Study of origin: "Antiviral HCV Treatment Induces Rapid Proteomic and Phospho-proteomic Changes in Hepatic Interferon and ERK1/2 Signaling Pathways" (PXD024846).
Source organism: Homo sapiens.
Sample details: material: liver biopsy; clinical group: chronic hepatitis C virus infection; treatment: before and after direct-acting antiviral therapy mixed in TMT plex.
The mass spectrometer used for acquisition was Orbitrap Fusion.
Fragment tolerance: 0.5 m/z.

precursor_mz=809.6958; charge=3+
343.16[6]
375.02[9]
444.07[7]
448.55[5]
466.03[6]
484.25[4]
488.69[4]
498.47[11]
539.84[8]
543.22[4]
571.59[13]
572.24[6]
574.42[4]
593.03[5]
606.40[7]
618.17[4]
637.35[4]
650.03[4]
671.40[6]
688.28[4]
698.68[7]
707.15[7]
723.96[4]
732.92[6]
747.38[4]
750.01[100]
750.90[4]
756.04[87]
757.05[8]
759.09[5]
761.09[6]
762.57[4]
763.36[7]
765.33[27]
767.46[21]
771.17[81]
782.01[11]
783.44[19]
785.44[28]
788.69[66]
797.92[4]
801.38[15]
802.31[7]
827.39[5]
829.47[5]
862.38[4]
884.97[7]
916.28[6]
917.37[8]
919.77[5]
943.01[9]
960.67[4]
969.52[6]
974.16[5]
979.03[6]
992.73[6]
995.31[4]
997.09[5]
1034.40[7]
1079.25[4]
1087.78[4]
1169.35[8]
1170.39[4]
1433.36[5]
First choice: [TMT6plex]-RESM[Oxidation]FVFS[Phospho]SDDEEVTPAR - 65%; [TMT6plex]-RESM[Oxidation]FVFSS[Phospho]DDEEVTPAR - 30%
Localization is not certain.
From protein: Sestrin-1 (SESN1, Q9Y6P5); Location: 306-323; Protein's organism: Homo sapiens; Observed mass: 2426.066 Da
Assignments under the best match:
m/z 343.16: y3
m/z 543.22: y5
m/z 801.38: y7
m/z 375.02: b4++
m/z 498.47: b6++
m/z 571.59: b7++
m/z 756.04: b10++
m/z 943.01: b13++
m/z 783.44: y7-H2O
m/z 606.40: b8-H3PO4++
m/z 650.03: b9-H3PO4++
m/z 765.33: b11-H3PO4++
m/z 829.47: b12-H3PO4++
m/z 574.42: a3
m/z 802.31: y7 isotope